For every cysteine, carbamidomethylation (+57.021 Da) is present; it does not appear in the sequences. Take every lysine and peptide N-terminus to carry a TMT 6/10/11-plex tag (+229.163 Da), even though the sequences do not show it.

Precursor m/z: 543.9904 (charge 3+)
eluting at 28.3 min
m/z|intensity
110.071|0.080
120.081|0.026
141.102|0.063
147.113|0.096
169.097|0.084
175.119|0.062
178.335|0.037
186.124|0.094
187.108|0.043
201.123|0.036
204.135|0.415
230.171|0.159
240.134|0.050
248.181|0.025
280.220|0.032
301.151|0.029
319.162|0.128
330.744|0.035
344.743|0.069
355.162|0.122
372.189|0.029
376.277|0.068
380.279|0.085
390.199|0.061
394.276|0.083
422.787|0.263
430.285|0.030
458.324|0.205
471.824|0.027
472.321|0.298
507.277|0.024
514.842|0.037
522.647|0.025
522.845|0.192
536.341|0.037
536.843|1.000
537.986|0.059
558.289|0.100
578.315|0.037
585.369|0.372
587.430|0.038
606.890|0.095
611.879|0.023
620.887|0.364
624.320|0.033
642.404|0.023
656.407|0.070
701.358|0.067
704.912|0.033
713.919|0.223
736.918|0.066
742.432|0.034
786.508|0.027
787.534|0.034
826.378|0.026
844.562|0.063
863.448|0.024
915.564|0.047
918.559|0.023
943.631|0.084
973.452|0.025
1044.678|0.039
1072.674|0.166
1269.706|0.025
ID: not identified
Measured neutral mass: 1628.949 Da

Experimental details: The sample material stems from Homo sapiens. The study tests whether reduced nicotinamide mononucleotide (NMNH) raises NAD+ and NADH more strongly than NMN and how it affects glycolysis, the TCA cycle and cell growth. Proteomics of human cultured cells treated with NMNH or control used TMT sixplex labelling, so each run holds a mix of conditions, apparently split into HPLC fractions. The digestion used trypsin. Instrument: Orbitrap Fusion Lumos (fragmentation by HCD).